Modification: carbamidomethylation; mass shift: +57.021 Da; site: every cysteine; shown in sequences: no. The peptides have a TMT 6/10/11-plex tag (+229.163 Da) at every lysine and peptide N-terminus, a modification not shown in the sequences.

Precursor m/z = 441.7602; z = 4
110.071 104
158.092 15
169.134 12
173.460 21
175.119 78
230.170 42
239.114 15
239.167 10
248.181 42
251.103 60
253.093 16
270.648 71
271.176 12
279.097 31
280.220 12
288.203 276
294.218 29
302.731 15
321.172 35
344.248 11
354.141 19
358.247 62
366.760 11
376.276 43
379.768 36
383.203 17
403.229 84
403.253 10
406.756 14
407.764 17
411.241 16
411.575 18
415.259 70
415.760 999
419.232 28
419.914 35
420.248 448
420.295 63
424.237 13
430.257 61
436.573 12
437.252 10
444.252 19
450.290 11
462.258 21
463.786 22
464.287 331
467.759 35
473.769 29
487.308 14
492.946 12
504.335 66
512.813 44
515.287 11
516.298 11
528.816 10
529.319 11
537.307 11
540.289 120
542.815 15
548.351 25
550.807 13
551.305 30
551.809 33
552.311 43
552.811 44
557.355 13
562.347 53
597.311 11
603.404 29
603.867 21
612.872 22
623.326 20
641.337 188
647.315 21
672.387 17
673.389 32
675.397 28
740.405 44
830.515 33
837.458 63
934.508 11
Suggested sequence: KQDPPVTHDLR - very strong, 99%
Mods: only the fixed ones | Formula: C72[13C]8H132N20[15N]2O22 | Monoisotopic mass: 1763.0096 Da | Mass error: +1.2 ppm | Matched intensity: 64% | Bonds covered: 10 of 10 | Protein match: DnaJ homolog subfamily B member 1 (DNAJB1, P25685) | Residues: 159-169 | Organism: Homo sapiens | Order not shown by the fragments: none
Ion assignments: 110.07 is immonium H; 158.09 is y1-NH3; 175.12 is y1; 230.17 is whole tag; 239.11 is internal TH; 253.09 is internal HD; 270.65 is y4++; 271.18 is y2-NH3; 288.20 is y2; 294.22 is b1++; 321.17 is y5++; 354.14 is internal THD; 358.25 is b2++; 403.23 is y3; 406.76 is b3-H2O++; 415.76 is b3++; 419.23 is y7++; 464.29 is b4++; 467.76 is y8++; 492.95 is b9+++; 512.81 is b5++; 540.29 is y4; 562.35 is b6++; 603.87 is b7-H2O++; 612.87 is b7++; 623.33 is y5-H2O; 641.34 is y5; 647.32 is internal PPVTHD; 740.41 is y6; 830.52 is b3; 837.46 is y7; 934.51 is y8

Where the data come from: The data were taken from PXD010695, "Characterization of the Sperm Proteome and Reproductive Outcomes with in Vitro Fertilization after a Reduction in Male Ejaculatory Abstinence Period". The sample originates from Homo sapiens. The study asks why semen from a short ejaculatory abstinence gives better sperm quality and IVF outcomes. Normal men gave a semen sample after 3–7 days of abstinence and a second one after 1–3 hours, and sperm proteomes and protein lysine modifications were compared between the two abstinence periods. Experimental condition: material: sperm from semen; clinical group: normal. Enzyme: trypsin. Instrument: Orbitrap Fusion (fragmentation by HCD).